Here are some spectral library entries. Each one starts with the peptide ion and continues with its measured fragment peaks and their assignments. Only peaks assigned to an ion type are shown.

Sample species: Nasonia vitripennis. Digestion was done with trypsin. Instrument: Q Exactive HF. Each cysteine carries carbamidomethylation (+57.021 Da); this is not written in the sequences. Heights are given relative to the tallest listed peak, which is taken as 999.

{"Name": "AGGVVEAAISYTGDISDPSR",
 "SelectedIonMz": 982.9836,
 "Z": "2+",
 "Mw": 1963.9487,
 "moz": [1197.53, 359.20, 1310.62, 1381.66, 1110.50, 655.34, 1452.70, 285.15, 947.44, 1581.73, 257.16, 846.38, 584.30, 674.35, 1680.79, 561.26, 768.42, 513.26, 175.12, 300.15, 214.12, 384.22, 229.12, 789.38, 313.19, 474.23, 637.33, 371.19, 136.08, 566.28],
 "intensity": [999, 861, 594, 401, 382, 324, 320, 318, 309, 293, 262, 207, 183, 154, 117, 112, 106, 99, 96, 51, 48, 45, 44, 42, 41, 40, 38, 38, 38, 27],
 "label": ["y11", "y3", "y12", "y13", "y10", "b8", "y14", "b4", "y9", "y15", "a4", "y8", "b7", "y6", "y16", "y5", "b9", "b6", "y1", "internal VEA", "internal GGV", "b5", "internal VE", "y7", "internal GGVV", "y4", "b8-H2O", "internal VEAA", "imm(Y)", "b7-H2O"]}
Confidence in the match: 98%

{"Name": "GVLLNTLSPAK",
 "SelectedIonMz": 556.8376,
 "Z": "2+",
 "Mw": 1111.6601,
 "moz": [86.10, 129.10, 147.11, 84.08, 730.41, 201.12, 270.18, 843.49, 315.20, 130.09, 157.10, 200.14, 402.23, 547.83, 87.06, 616.36],
 "intensity": [999, 356, 202, 148, 125, 108, 97, 88, 80, 78, 72, 65, 59, 51, 45, 43],
 "label": ["imm(L/I)", "a2", "y1", "imm(K-NH3)", "y7", "y2-NH3", "b3", "y8", "y3", "y1-NH3", "b2", "y2-H2O", "y4", "precursor-H2O 2+", "imm(N)", "y6"]}
Confidence in the match: 99%

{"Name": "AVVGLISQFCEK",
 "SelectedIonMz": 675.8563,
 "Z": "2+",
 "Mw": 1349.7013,
 "moz": [798.34, 171.11, 911.43, 1081.53, 143.12, 270.18, 1180.60, 327.20, 583.25, 1024.51, 436.18, 440.28, 711.31, 412.29, 383.27, 147.11, 129.10, 299.21, 120.08, 276.16, 284.20, 101.07, 216.10],
 "intensity": [999, 808, 773, 739, 709, 389, 299, 274, 272, 182, 173, 163, 160, 159, 102, 97, 89, 67, 59, 54, 34, 27, 26],
 "label": ["y6", "b2", "y7", "y9", "a2", "b3", "y10", "b4", "y4", "y8", "y3", "b5", "y5", "a5", "internal VGLI", "y1", "y1-H2O", "a4", "imm(F)", "y2", "internal GLI", "imm(Q)", "internal SQ"]}
Confidence in the match: 99%

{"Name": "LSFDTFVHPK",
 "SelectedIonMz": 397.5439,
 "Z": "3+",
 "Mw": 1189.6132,
 "moz": [86.10, 120.08, 207.11, 129.10, 173.13, 244.16, 201.12, 84.08, 235.11, 843.44, 110.07, 147.11, 728.41, 381.22, 627.36, 130.09, 237.13, 263.10, 480.29, 217.10, 825.42, 384.20, 495.75],
 "intensity": [999, 641, 348, 216, 178, 178, 156, 142, 141, 139, 131, 119, 98, 69, 65, 58, 56, 51, 46, 43, 27, 23, 23],
 "label": ["imm(L/I)", "imm(F)", "internal SF-CO", "y1-H2O", "a2", "y2", "b2", "imm(K-NH3)", "internal SF", "y7", "imm(H)", "y1", "y6", "y3", "y5", "y1-NH3", "internal VH", "internal FD", "y4", "internal SF-H2O", "y7-H2O", "internal FVH", "y8 2+"]}
Confidence in the match: 99%

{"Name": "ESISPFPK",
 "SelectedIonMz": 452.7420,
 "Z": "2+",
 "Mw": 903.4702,
 "moz": [86.10, 244.16, 575.32, 488.29, 129.10, 70.07, 120.08, 147.11, 84.08, 201.12, 173.13, 199.07, 391.23, 102.06, 130.09, 226.16, 399.19, 84.04, 217.08, 244.65, 189.09, 312.15, 288.16],
 "intensity": [999, 379, 220, 184, 142, 126, 100, 91, 81, 68, 63, 60, 56, 52, 49, 46, 44, 40, 35, 34, 31, 26, 24],
 "label": ["imm(L/I)", "y2", "y5", "y4", "y1-H2O", "imm(P)", "imm(F)", "y1", "imm(K-NH3)", "internal SI", "internal SI-CO", "b2-H2O", "y3", "a1", "y1-NH3", "y2-H2O", "b4-H2O", "imm(E-H2O)", "b2", "y4 2+", "a2", "b3-H2O", "y5 2+"]}
Confidence in the match: 99%